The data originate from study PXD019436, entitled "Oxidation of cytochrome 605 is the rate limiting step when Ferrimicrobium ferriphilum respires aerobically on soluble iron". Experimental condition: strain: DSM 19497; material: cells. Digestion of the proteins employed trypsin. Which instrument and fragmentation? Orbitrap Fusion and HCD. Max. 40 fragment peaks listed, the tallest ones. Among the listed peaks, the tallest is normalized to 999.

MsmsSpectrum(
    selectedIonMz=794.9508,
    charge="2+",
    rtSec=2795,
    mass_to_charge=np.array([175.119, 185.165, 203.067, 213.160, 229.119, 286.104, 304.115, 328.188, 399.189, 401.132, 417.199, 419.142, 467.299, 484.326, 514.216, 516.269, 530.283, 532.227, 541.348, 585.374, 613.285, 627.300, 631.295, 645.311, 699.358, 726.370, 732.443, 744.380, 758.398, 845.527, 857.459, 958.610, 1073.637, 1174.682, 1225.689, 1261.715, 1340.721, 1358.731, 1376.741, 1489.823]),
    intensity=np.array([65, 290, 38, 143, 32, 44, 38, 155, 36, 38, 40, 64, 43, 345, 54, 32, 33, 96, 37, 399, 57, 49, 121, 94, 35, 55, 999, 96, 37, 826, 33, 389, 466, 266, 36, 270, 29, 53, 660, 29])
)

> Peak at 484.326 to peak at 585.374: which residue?
Subtraction gives 101.048, which matches the residue mass of threonine (T) (101.048).

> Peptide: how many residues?
Peptide length = 14 residues.

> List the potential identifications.
VLDSTDLLFTPVIR - very strong, 99%

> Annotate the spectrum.
y1 (175.12), a2 (185.17), DS internal (203.07), b2 (213.16), LD internal (229.12), DST-H2O internal (286.10), DST internal (304.12), b3 (328.19), LDST internal (417.20), DSTD internal (419.14), y4-NH3 (467.30), y4 (484.33), b5 (516.27), y5 (585.37), b6-H2O (613.29), b6 (631.30), b7-H2O (726.37), y6 (732.44), b7 (744.38), y7 (845.53), b8 (857.46), y8 (958.61), y9 (1073.64), y10 (1174.68), y11 (1261.72), y12-H2O (1358.73), y12 (1376.74), y13 (1489.82)

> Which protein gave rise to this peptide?
Dihydrolipoyl dehydrogenase (pdhD1, A0A0D8FUU0), residues 164 to 177.

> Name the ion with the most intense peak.
Identity of m/z 732.443: y6 - the last 6 residues (FTPVIR), charge 1+.

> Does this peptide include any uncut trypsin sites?
There are none.

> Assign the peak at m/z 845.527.
For m/z 845.527, the assignment is y7: the last 7 residues (LFTPVIR), charge 1+.